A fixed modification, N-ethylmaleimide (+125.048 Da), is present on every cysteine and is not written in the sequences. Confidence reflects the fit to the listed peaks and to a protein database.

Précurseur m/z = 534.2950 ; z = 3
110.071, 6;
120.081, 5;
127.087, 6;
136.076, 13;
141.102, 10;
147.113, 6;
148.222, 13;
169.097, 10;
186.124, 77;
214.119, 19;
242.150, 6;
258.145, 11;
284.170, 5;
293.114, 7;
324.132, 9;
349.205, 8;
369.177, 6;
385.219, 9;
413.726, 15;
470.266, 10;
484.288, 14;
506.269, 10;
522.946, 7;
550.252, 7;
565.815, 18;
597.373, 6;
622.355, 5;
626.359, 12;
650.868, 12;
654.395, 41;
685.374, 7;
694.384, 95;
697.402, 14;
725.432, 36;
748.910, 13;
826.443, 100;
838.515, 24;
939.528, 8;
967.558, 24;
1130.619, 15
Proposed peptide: NVSGLYELAGIVTHK
Probability: 0.99
Formula: C72H117N19O22; Precursor error: +0.7 ppm; Matched intensity: 63%; Backbone bonds with an ion: 13 of 14; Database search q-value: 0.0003; Neutral mass: 1599.863 Da; Specificity: one end was not made by the enzyme; Order taken from the database: N1-V2
Assignments:
110.071	imm H
136.076	imm Y
147.113	y1
186.124	a2
214.119	b2
242.150	internal-LAG
258.145	internal-SGL
284.170	y2
293.114	internal-YE
385.219	y3
484.288	y4
565.815	y10^2
597.373	y5
622.355	y11^2
650.868	y12^2
654.395	y6
685.374	y13-H2O^2
694.384	y13^2
725.432	y7
838.515	y8
967.558	y9
1130.619	y10

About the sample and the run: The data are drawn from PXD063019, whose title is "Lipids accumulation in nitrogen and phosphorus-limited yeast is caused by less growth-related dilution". Organisms in this study: Yarrowia lipolytica and Rhodotorula toruloides. Sample details: strain: IFO0880; material: cells; method: label-free data-dependent acquisition, Orbitrap Fusion Lumos. Digestion enzyme: trypsin. Peptide fragmentation: HCD.